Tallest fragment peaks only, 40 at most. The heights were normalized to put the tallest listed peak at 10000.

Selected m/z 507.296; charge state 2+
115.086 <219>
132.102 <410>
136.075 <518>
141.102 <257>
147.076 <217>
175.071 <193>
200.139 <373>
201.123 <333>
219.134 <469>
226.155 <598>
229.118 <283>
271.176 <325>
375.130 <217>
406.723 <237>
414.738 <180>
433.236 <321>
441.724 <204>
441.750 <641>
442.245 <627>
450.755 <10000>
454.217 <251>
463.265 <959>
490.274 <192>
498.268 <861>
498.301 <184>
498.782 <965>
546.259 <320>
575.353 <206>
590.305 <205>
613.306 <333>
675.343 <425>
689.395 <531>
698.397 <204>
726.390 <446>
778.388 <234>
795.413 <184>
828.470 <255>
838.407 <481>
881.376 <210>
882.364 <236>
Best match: APRNSSLRL 0.99
Modified residues: none
Formula: C42H76N16O13
Explained intensity: 25%
Protein match: DENN domain-containing protein 3 (DENND3, A2RUS2)
Residues: 485-493
Species: Homo sapiens
Annotated peaks:
y1 132.102
a2 141.102
y2-NH3 271.176
y7-NH3++ 414.738
b8-NH3++ 433.236
b8++ 441.750
y8-NH3++ 463.265
parent-NH3++ 498.782
y5 575.353
b6 613.306
y6 689.395
a7 698.397
b7 726.390
y7-NH3 828.470

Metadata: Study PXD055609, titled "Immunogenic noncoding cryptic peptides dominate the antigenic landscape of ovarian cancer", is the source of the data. Sample: Homo sapiens. Enzyme: none (no digestion step). Which instrument and fragmentation? Orbitrap Eclipse and HCD.